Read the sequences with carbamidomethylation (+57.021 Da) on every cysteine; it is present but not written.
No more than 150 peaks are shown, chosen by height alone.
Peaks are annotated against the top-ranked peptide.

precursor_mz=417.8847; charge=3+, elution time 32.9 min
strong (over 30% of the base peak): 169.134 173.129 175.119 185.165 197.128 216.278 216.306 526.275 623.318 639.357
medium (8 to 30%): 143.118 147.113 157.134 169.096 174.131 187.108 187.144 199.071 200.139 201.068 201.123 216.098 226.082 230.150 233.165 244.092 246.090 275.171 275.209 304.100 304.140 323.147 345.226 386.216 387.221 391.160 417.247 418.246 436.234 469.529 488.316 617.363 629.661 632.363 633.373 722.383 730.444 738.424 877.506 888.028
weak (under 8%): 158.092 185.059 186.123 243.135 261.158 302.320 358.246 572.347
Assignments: 147.11 [y1]; 275.21 [y2]; 488.32 [y4]; 617.36 [y5]; 730.44 [y6]; 877.51 [y7]; 246.09 [b2]
Ranking:
1) MNEFLENVKK	fairly high, 90%
Chemical formula: C55H90N14O17S | Monoisotopic mass: 1250.6329 Da | Cleavages seen: 7 of 9 | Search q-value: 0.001 | Organism: Bos taurus | Observed mass: 1250.632 Da

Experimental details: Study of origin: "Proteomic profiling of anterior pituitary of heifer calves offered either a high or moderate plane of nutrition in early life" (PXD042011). The biological material was derived from Bos taurus. Sample details: material: anterior pituitary; time: 21 weeks of age. Protease: trypsin. Fragmentation was carried out by HCD, with Q Exactive HF as the instrument.